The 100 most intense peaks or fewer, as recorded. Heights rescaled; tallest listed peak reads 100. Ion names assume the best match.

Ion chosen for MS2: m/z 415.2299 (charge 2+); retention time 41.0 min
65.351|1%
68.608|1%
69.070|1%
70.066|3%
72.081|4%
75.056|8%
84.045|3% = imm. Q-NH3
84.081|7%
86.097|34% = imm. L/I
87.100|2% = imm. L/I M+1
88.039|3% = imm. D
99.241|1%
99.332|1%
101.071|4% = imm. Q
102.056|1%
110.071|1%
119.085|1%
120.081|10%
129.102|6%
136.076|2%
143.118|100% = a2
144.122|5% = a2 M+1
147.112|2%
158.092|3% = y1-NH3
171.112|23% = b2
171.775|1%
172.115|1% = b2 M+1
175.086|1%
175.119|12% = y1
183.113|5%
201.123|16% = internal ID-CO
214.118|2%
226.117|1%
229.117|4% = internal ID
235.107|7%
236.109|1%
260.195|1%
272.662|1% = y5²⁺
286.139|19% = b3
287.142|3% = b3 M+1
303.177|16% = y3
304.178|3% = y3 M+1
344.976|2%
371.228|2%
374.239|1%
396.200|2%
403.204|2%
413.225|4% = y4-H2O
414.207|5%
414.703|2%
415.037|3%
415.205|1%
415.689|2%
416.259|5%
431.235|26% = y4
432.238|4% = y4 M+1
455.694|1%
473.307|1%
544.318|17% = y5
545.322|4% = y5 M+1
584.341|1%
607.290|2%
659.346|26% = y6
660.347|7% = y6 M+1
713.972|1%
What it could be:
  GIDIQGAR, very high
Monoisotopic mass: 828.4454 Da; Mass error: -0.1 ppm; Bond coverage: 5 of 7; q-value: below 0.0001; From protein: Glutamate dehydrogenase (BATR1942_09360, A0ABM5LXZ8); Position in protein: 216-223; Organism: Bacillus atrophaeus; Observed mass: 828.445 Da; Residues whose order the peaks leave open: G1-I2, G6-A7

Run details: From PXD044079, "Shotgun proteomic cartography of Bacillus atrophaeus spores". Sample: Bacillus atrophaeus ATCC 9372. Sample details: strain: ATCC 9372; material: spores; extract: SDS-PAGE single band, trypsin digest. Digestion enzyme: trypsin. Instrument of acquisition: Q Exactive HF.